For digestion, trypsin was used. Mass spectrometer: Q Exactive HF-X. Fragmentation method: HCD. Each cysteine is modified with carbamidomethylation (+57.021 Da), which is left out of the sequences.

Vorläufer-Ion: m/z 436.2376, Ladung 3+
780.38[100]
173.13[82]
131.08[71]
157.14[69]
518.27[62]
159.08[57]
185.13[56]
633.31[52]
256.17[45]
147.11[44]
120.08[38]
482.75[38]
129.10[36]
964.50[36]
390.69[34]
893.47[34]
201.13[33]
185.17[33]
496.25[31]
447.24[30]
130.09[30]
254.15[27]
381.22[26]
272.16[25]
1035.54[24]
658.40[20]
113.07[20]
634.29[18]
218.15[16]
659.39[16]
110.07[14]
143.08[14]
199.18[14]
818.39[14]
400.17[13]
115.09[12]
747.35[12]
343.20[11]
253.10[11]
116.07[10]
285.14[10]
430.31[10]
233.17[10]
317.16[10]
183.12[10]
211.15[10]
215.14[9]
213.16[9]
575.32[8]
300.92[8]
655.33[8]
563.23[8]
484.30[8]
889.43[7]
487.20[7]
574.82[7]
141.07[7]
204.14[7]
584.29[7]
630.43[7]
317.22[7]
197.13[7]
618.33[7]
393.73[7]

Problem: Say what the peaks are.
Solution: {"147.11": "y1", "218.15": "y2", "381.22": "y3", "496.25": "y4", "633.31": "y5", "317.16": "y5^2+", "780.38": "y6", "390.69": "y6^2+", "893.47": "y7", "447.24": "y7^2+", "964.50": "y8", "482.75": "y8^2+", "1035.54": "y9", "518.27": "y9^2+", "574.82": "y10^2+", "618.33": "y11^2+", "159.08": "b2", "272.16": "b3", "343.20": "b4", "129.10": "y1-H2O", "130.09": "y1-NH3", "201.13": "y2-NH3", "141.07": "b2-H2O", "254.15": "b3-H2O", "131.08": "a2", "115.09": "internal AA-CO", "143.08": "internal AA", "157.14": "internal LA-CO", "185.13": "internal LA", "253.10": "internal HD", "256.17": "internal LAA", "285.14": "internal FH", "400.17": "internal FHD", "487.20": "internal HDYA", "563.23": "internal FHDY", "110.07": "H immonium", "120.08": "F immonium", "575.32": "y10^2+ 13C"}

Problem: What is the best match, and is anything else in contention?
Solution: ASLAAIFHDYAK (almost certain)

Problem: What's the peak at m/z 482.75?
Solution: Peak at m/z 482.75, assigned y8^2+: the last 8 residues (AIFHDYAK), charge 2+.

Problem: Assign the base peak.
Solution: m/z 780.38 is y6: the last 6 residues (FHDYAK), charge 1+.

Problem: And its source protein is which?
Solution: bis(5'-nucleosyl)-tetraphosphatase (symmetrical) (yqeK, A0A1D2LGG1, Brochothrix thermosphacta), residues 43 to 54.

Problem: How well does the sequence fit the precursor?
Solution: That is an error of +14.7 ppm, since the calculated m/z is 436.2312.